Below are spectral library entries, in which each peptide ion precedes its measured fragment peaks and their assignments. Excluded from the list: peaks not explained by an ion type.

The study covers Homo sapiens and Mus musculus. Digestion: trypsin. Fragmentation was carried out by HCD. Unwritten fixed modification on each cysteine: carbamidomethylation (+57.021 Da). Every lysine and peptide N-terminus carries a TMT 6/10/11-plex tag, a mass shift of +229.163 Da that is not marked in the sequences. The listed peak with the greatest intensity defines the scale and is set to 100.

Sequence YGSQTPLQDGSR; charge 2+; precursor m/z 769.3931
112.087 3 imm R-NH3
158.092 7 y1-NH3
175.119 22 y1
183.149 5 int(PL-CO)
211.144 4 int(PL)
230.170 64 intact tag
245.125 3 y2-NH3
301.161 6 y3-H2O
302.145 5 y3-NH3
319.172 100 y3
339.201 7 int(PLQ)
365.238 13 a1
393.233 17 b1
417.170 5 y4-NH3
434.198 4 y4
450.253 7 b2
454.228 7 int(PLQD)
509.292 6 a3
537.285 10 b3
562.256 3 y5
637.349 8 a4
647.329 3 b4-H2O
665.342 23 b4
738.392 11 a5
754.371 3 y7-H2O
755.364 6 y7-NH3
760.394 10 precursor-H2O++
760.885 9 precursor-NH3++
766.388 34 b5
772.389 18 y7
873.438 9 y8
976.519 8 b7
1088.521 4 y10
1104.581 3 b8
1145.545 18 y11
1219.608 19 b9
Certainty: 0.99

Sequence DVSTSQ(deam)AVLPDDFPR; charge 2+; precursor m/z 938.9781
158.092 5 y1-NH3
175.118 35 y1
230.170 37 intact tag
255.145 30 y2-NH3
272.171 20 y2
328.114 17 int(PDD)
345.197 55 b1
416.272 16 a2
419.240 100 y3
444.265 21 b2
531.298 21 b3
534.267 50 y4
604.350 5 a4
632.348 11 b4
719.376 12 b5
729.318 5 y6-NH3
746.347 23 y6
820.423 7 a6
848.418 36 b6
859.429 14 y7
891.458 5 a7
919.456 57 b7
929.970 8 precursor-H2O++
958.508 7 y8
990.526 5 a8
1018.527 51 b8
1029.540 11 y9
1131.612 23 b9
1245.619 11 y11
1343.696 5 b11
1346.660 10 y12
1433.686 15 y13
1458.714 8 b12
1532.756 13 y14
Certainty: 0.99

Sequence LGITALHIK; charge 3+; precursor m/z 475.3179
110.071 66 imm H
223.155 17 int(LH-CO)
230.170 35 intact tag
251.150 14 int(LH)
313.713 42 y3++
315.258 5 a1
343.256 9 b1
359.245 3 y1-NH3
376.276 96 y1
400.277 16 b2
468.297 5 b7++
485.365 5 a3
489.360 100 y2
513.361 23 b3
586.412 5 a4
596.399 20 b4-H2O
614.408 42 b4
626.419 33 y3
657.452 13 a5
667.434 11 b5-H2O
685.445 78 b5
739.499 4 y4
770.535 8 a6
798.529 40 b6
Certainty: 0.99